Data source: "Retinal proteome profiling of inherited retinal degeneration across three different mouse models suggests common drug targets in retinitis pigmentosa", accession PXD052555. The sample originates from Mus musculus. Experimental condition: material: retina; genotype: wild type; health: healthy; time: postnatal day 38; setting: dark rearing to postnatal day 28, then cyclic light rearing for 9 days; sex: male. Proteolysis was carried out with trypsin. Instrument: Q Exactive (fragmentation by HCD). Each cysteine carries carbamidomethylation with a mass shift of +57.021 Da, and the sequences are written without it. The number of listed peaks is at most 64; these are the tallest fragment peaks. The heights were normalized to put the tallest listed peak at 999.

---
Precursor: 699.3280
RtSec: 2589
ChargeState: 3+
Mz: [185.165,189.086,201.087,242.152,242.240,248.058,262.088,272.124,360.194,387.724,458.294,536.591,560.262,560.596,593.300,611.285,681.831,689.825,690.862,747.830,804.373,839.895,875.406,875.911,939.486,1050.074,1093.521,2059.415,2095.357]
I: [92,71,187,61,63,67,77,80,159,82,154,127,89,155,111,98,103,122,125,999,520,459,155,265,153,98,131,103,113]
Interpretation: RLQNGEHEEAGTGDLAAEAAG, 90%
Modified residues: none; Elemental formula: C84H134N28O35; Error: +2.6 ppm; Bonds covered: 4 of 20; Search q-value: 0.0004; From protein: Guanylyl cyclase-activating protein 1 (Guca1a, P43081); Location: 182-202; Observed mass: 2094.962 Da; Residues whose order the peaks leave open: R1-G11, T12-D14, A17-G21
Fragment assignments: 201.087: EA internal | 242.152: LQ internal | 272.124: AAE internal | 611.285: b11++ | 747.830: b14++ | 804.373: b15++ | 839.895: b16++ | 875.406: y10